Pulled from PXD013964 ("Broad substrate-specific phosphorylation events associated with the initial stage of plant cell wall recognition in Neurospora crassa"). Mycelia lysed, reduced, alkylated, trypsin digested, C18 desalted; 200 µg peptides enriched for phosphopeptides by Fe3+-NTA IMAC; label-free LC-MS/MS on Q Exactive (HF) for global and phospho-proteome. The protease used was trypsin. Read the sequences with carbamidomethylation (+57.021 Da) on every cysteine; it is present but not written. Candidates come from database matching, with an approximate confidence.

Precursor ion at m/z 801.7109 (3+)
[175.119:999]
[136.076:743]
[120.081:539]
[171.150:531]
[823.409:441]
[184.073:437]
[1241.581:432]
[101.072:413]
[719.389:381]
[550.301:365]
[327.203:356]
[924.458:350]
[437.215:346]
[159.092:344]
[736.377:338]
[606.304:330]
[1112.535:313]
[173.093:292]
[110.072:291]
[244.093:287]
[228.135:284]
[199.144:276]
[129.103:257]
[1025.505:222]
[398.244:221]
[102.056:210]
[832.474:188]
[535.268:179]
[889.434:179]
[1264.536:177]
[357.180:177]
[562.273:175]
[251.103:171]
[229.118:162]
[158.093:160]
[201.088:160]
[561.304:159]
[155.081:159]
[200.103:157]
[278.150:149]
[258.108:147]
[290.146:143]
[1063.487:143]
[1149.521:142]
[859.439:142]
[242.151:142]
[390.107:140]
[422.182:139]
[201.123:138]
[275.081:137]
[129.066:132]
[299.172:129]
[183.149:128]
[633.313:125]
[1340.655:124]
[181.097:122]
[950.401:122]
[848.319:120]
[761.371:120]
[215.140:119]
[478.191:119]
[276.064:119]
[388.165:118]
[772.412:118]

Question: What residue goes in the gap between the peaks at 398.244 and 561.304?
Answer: Spacing 163.060 -> tyrosine (Y), residue mass 163.063.

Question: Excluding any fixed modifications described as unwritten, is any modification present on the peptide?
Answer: Nope.

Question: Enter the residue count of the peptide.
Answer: 20 residues.

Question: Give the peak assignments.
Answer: y1 (175.119); y2 (290.146); y3 (437.215); y4 (550.301); y5 (736.377); y6 (823.409); y7 (924.458); y8 (1025.505); y9 (1112.535); y10 (1241.581); y11 (1340.655); b2 (199.144); b3 (327.203); b4 (398.244); b5 (561.304); b8 (950.401); b9 (1063.487); y1-NH3 (158.093); a2 (171.150); internal-QA (200.103); internal-VE-CO (201.123); internal-VQ (228.135); internal-VE (229.118); internal-CN (275.081); internal-DC (276.064); internal-VQA (299.172); internal-CNL (388.165); internal-DCN (390.107); internal-QAYD (478.191); imm(Q) (101.072); imm(E) (102.056); imm(F) (120.081); imm(Y) (136.076); imm(W) (159.092)

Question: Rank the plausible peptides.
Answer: VVQAYDCNLVESTTSWLFDR
Confidence: 99%